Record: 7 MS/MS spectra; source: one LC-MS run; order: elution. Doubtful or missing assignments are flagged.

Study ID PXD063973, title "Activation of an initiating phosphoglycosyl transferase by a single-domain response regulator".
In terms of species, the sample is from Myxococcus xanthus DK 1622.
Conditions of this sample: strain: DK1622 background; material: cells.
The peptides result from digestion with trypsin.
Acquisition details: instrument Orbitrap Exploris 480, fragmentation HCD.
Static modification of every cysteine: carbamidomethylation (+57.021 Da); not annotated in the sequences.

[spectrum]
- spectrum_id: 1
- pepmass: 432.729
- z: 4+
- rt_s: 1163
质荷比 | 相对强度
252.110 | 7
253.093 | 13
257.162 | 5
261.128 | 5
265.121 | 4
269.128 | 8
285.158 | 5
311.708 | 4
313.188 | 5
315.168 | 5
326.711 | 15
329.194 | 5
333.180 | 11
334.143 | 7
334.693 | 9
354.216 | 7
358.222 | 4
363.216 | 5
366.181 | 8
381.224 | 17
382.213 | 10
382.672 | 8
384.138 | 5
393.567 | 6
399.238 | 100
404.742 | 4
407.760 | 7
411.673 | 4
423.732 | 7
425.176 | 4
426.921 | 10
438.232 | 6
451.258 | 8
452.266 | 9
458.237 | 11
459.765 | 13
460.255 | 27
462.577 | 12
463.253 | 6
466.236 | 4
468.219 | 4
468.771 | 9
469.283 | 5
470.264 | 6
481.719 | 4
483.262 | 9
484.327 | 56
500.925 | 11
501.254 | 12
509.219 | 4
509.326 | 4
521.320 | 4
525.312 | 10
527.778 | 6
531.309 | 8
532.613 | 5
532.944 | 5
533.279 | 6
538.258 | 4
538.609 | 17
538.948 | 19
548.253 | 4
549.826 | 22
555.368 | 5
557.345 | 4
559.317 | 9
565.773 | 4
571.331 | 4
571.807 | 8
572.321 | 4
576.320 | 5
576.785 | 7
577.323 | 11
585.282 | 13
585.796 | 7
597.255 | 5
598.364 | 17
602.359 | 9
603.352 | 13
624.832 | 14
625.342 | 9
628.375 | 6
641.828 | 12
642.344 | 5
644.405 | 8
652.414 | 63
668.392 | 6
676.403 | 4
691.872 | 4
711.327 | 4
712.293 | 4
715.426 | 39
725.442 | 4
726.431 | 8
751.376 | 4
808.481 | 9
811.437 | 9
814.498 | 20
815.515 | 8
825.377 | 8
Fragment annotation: none
Best match: no peptide assigned

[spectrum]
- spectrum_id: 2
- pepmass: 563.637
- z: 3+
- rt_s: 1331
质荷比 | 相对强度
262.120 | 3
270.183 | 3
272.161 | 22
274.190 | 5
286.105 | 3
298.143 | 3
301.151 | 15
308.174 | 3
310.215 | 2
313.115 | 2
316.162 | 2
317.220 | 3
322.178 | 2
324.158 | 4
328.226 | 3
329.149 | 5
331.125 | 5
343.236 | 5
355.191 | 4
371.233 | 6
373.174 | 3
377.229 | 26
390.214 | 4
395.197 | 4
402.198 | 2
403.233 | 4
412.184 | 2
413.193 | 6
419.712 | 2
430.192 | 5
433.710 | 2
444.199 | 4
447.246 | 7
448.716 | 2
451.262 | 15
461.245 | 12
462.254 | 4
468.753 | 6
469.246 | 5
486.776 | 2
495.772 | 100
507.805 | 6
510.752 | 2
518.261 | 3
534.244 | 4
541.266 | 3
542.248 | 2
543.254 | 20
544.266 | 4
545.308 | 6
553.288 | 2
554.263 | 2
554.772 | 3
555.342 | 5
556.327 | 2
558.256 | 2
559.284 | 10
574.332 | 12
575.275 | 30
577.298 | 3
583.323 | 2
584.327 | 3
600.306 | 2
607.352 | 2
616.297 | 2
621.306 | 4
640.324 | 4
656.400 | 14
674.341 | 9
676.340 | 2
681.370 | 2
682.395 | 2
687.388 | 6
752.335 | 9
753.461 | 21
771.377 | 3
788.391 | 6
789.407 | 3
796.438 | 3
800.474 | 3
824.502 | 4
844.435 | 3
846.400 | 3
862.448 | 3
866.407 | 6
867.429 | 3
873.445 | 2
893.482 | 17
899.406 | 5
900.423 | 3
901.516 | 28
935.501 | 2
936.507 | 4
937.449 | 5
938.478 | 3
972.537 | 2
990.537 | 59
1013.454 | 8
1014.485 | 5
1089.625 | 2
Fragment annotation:
| m/z | ion |
|---|---|
| 317.22 | y(3) +GLK |
| 583.32 | y(5) +HE |
| 682.40 | y(6) +V |
| 796.44 | y(7) +N |
| 447.25 | y(8)²⁺ +P |
| 990.54 | y(9) +P |
| 495.77 | y(9)²⁺ |
| 1089.63 | y(10) +V |
| 545.31 | y(10)²⁺ |
| 329.15 | b(4) |
| 430.19 | b(5) +T |
| 600.31 | b(7) +GL |
| 893.48 | b(10) +VPP |
| 390.21 | y(7)-NH3²⁺ |
| 972.54 | y(9)-H2O |
| 486.78 | y(9)-H2O²⁺ |
| 412.18 | b(5)-H2O |
| 681.37 | b(8)-H2O |
| 301.15 | a(4) |
| 402.20 | a(5) |
| 270.18 | internal GLV |
| 272.16 | internal TGL |
| 310.22 | internal LVP |
| 371.23 | internal VTGL |
| 373.17 | internal GDVT |
Best match: GGDVTGLVPPNVHEGLK
P(correct): 0.99
Not ruled out: n/a

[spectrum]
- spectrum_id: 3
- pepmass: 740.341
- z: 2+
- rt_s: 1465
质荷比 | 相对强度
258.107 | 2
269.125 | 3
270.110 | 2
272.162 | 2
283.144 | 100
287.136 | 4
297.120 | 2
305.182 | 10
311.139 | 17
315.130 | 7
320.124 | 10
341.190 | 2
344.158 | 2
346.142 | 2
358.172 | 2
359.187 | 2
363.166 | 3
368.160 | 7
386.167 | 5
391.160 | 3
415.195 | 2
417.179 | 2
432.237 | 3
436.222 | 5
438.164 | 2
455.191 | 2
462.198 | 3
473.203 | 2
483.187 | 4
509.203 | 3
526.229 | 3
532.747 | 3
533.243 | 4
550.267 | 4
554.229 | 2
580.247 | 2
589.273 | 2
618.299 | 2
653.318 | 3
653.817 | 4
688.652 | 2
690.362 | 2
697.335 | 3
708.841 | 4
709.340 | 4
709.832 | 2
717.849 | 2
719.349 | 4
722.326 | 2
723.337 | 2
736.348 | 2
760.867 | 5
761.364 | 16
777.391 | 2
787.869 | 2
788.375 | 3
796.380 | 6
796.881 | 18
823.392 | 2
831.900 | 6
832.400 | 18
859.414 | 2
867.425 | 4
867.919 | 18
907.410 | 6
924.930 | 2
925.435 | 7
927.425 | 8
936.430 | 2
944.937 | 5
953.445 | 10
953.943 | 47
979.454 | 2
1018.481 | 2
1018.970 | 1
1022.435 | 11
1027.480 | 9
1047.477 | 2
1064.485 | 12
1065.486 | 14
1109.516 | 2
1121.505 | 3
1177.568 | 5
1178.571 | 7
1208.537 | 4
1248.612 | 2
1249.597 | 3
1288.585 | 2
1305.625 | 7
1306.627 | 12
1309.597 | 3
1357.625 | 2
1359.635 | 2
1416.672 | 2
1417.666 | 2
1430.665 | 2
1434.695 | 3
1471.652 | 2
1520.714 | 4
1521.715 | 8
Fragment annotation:
| m/z | ion |
|---|---|
| 432.24 | y(3) +WAR |
| 618.30 | y(5) +AD |
| 719.35 | y(6) +T |
| 907.41 | y(8) +GM |
| 1022.44 | y(9) +D |
| 1121.51 | y(10) +V |
| 1208.54 | y(11) +S |
| 1309.60 | y(12) +T |
| 272.16 | b(3) +AVT |
| 359.19 | b(4) +S |
| 417.18 | y(7)-NH3²⁺ |
Best match: AVTSVDGMTADWAR
P(correct): 0.80
Not ruled out: anything else 0.20

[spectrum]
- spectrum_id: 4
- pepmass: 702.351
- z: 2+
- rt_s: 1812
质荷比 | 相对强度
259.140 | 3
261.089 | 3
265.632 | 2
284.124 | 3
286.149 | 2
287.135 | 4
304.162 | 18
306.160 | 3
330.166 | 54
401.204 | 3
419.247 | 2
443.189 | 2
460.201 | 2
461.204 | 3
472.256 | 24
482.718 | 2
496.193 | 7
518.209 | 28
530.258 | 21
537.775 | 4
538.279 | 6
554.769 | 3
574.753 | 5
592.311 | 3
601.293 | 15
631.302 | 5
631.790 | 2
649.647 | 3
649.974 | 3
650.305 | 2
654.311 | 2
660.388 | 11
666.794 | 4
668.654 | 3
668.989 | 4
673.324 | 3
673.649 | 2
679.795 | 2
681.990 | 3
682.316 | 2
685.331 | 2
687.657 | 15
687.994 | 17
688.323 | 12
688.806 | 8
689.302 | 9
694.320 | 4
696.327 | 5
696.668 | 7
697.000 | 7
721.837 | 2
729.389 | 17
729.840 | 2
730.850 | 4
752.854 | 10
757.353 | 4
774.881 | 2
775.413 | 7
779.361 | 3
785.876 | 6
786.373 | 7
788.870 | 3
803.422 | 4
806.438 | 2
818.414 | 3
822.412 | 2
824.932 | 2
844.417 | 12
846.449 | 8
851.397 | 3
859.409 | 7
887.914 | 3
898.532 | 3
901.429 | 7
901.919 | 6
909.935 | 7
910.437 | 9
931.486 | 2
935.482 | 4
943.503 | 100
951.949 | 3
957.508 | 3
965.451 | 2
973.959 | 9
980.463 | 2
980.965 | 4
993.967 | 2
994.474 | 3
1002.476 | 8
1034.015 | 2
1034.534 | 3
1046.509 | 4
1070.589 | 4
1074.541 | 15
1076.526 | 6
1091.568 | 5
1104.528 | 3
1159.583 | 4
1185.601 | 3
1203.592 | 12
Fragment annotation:
| m/z | ion |
|---|---|
| 306.16 | y(2) +MR |
| 419.25 | y(3) +L |
| 660.39 | y(5) +QL |
| 775.41 | y(6) +D |
| 846.45 | y(7) +A |
| 943.50 | y(8) +P |
| 472.26 | y(8)²⁺ |
| 1074.54 | y(9) +M |
| 537.78 | y(9)²⁺ |
| 1203.59 | y(10) +E |
| 330.17 | b(3) +SLE |
| 461.20 | b(4) +M |
| 284.12 | internal PAD |
Best match: SLEMPADQLLMR
P(correct): 0.99
Not ruled out: n/a

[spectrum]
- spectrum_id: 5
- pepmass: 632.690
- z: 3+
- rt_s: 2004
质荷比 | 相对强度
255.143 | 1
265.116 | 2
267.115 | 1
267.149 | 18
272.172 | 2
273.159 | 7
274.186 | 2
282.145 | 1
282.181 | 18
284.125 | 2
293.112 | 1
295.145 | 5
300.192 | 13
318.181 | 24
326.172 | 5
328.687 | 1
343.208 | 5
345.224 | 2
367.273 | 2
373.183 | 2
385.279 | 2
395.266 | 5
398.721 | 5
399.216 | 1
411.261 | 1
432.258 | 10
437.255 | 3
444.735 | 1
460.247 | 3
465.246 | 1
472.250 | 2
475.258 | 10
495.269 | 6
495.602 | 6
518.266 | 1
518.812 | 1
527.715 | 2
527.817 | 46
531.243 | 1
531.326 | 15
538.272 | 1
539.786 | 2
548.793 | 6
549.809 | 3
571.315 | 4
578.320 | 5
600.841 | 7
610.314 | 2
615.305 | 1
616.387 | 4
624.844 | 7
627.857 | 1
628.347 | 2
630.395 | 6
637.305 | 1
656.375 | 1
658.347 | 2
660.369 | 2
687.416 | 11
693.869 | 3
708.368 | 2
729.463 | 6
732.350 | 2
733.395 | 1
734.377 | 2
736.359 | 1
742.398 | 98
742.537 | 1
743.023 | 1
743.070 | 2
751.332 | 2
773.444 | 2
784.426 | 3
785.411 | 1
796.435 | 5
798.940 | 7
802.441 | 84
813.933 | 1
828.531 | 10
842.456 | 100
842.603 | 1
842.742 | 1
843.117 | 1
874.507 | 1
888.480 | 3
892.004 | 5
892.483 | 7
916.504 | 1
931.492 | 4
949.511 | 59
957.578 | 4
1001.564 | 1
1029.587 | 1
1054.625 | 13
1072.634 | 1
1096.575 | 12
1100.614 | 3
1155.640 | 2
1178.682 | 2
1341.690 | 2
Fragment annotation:
| m/z | ion |
|---|---|
| 272.17 | y(2) +PR |
| 343.21 | y(3) +A |
| 472.25 | y(4) +E |
| 571.32 | y(5) +V |
| 796.44 | y(7) +PQ |
| 398.72 | y(7)²⁺ |
| 1178.68 | y(11) |
| 658.35 | y(12)²⁺ +D[+21.9819] |
| 693.87 | y(13)²⁺ +A |
| 742.40 | y(14)²⁺ +P |
| 798.94 | y(15)²⁺ +I |
| 842.46 | y(16)²⁺ +S |
| 892.00 | y(17)²⁺ +V |
| 300.19 | b(3) +LVS |
| 916.50 | b(9) |
| 1029.59 | b(10) +L |
| 1100.61 | b(11) +A |
| 255.14 | y(2)-NH3 |
| 733.40 | y(14)-H2O²⁺ |
| 282.18 | b(3)-H2O |
| 395.27 | b(4)-H2O |
| 1072.63 | a(11) |
Best match: LVSIPADVVLAPQVEAPR with a sodium ion in place of a proton (+21.982 Da) (unlocalised)
P(correct): 0.90
Not ruled out: n/a

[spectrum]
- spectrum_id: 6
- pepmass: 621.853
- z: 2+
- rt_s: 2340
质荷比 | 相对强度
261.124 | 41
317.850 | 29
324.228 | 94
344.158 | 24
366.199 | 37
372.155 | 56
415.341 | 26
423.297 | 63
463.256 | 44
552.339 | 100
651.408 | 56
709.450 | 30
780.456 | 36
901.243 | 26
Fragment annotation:
| m/z | ion |
|---|---|
| 366.20 | y(3) +YAL |
| 463.26 | y(4) +P |
| 552.34 | b(5) |
| 651.41 | b(6) +V |
| 780.46 | b(7) +E |
| 261.12 | internal PY |
| 324.23 | internal PLL |
| 423.30 | internal PLLV |
Best match: VEPLLVEPYAL
P(correct): 0.85
Not ruled out: anything else 0.15

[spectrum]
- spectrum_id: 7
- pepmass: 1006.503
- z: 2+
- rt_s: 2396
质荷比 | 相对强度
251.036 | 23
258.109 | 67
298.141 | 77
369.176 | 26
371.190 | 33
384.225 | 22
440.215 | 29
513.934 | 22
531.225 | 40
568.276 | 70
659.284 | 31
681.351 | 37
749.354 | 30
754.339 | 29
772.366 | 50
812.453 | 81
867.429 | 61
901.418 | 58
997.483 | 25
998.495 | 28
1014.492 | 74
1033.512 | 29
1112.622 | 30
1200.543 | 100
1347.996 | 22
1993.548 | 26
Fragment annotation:
| m/z | ion |
|---|---|
| 812.45 | y(8) |
| 258.11 | b(3) +DAA |
| 371.19 | b(4) +L |
| 531.23 | b(5) +C |
| 659.28 | b(6) +Q |
| 772.37 | b(7) +L |
| 901.42 | b(8) +E |
| 1014.49 | b(9) +L |
| 1200.54 | b(11) +GE |
| 298.14 | internal PEA |
| 369.18 | internal PEAA |
| 384.23 | internal AAQL |
| 440.22 | internal PEAAA |
| 568.28 | internal PEAAAQ |
Best match: DAALCQLELGEPEAAAQLL
P(correct): 0.90
Not ruled out: n/a